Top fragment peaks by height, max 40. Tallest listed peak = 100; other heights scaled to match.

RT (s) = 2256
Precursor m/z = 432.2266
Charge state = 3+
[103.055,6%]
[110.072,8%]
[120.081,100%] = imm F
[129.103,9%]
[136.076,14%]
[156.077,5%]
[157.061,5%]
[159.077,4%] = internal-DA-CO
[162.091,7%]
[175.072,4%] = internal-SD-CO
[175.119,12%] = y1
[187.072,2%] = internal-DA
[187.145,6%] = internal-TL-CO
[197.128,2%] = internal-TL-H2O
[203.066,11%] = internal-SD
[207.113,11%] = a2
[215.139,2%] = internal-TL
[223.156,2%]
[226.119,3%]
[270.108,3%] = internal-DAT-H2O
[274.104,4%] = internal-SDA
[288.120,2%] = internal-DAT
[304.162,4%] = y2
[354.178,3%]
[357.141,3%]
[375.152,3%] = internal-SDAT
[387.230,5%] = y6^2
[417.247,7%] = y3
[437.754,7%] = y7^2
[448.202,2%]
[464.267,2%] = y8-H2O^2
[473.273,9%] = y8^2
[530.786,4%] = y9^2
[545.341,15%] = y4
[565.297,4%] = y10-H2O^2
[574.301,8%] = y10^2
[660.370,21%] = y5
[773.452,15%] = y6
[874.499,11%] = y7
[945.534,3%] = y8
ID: FSDATLDKIER
Confidence: 0.99
Calculated mass: 1293.6565 Da | Share of listed intensity explained: 81% | Backbone bonds with an ion: 10 of 10 | Protein's organism: Homo sapiens | Measured neutral mass: 1293.658 Da | Residues whose order the peaks leave open: none

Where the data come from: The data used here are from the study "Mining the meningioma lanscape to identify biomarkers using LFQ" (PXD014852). Organism: Homo sapiens. Sample conditions: material: brain tumor tissue; clinical group: meningioma. Digestion enzyme: trypsin. Acquisition details: instrument Q Exactive, fragmentation HCD.